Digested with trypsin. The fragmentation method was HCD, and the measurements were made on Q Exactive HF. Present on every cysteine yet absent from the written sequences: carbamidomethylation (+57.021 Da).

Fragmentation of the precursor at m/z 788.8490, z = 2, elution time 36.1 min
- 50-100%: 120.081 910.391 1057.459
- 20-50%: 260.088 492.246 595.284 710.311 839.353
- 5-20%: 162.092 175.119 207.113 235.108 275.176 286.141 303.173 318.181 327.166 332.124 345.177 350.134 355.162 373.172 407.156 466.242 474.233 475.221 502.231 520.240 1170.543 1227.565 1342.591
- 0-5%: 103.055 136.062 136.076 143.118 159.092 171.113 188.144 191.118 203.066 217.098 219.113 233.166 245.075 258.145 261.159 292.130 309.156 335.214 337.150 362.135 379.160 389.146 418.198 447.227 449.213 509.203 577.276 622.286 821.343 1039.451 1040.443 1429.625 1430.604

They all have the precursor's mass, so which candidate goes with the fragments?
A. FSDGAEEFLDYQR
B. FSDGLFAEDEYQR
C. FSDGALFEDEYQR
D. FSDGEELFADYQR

B, peptide FSDGLFAEDEYQR. Matches (b and y ions) = 10 for A, 15 for B, 13 for C and 10 for D.

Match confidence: 0.99
Fragment matches:
y1 +R 175.119
y3 +YQ 466.242
y4 +E 595.284
y5 +D 710.311
y6 +E 839.353
y7 +A 910.391
y8 +F 1057.459
y9 +L 1170.543
y10 +G 1227.565
y11 +D 1342.591
y12 +S 1429.625
b2 +FS 235.108
b3 +D 350.134
b4 +G 407.156
b5 +L 520.240
y3-NH3 449.213
y4-H2O 577.276
y6-H2O 821.343
y8-H2O 1039.451
b2-H2O 217.098
b3-H2O 332.124
b4-H2O 389.146
b5-H2O 502.231
a2 207.113
a4 379.160
a5 492.246
GL-CO internal 143.118
GL internal 171.113
FA-CO internal 191.118
SD internal 203.066
FA internal 219.113
LF-CO internal 233.166
ED internal 245.075
SDG internal 260.088
LF internal 261.159
DGL internal 286.141
YQ internal 292.130
GLF internal 318.181
SDGL internal 373.172
imm. F 120.081
imm. Y 136.076